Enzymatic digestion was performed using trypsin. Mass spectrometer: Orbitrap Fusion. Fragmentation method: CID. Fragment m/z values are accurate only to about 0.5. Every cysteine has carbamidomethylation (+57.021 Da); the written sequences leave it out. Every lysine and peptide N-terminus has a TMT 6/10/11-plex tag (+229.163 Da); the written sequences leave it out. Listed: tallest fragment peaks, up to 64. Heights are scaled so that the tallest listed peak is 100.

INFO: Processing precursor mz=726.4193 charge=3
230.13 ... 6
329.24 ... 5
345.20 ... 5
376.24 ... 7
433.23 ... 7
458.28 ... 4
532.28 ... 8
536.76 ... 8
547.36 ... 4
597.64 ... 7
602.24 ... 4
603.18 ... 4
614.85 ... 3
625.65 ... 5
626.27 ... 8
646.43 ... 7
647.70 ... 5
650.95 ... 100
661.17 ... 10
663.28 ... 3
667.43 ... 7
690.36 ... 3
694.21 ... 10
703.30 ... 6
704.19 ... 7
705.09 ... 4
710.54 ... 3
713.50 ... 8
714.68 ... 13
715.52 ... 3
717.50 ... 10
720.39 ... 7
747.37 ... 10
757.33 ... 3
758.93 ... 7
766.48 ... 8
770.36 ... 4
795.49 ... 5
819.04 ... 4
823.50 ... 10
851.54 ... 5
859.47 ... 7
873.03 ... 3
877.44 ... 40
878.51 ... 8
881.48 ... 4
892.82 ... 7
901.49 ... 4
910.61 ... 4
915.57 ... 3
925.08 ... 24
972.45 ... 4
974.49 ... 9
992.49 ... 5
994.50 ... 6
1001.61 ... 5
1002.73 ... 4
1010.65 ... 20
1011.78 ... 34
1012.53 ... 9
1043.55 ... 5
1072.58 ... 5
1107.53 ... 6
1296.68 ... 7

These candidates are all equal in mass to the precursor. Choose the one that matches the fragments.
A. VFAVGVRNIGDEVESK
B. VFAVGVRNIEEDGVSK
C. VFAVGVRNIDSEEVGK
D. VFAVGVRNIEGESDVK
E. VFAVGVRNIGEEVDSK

C, peptide VFAVGVRNIDSEEVGK. Matched b and y ions: 12 for A, 12 for B, 21 for C, 12 for D and 12 for E.

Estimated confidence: 99%
Assignments:
y1+: 376.24
y2+: 433.23
y3+: 532.28
y4+: 661.17
y6+: 877.44
y7+: 992.49
y12++: 766.48
y14++: 851.54
y15++: 925.08
b1+: 329.24
b3+: 547.36
b4+: 646.43
b5+: 703.30
b8+: 1072.58
b8++: 536.76
b10++: 650.95
b11++: 694.21
b12++: 758.93
b13++: 823.50
b14++: 873.03
b15++: 901.49
y6-H2O+: 859.47
y7-H2O+: 974.49
b2-H2O+: 458.28
y6+ isotope: 878.51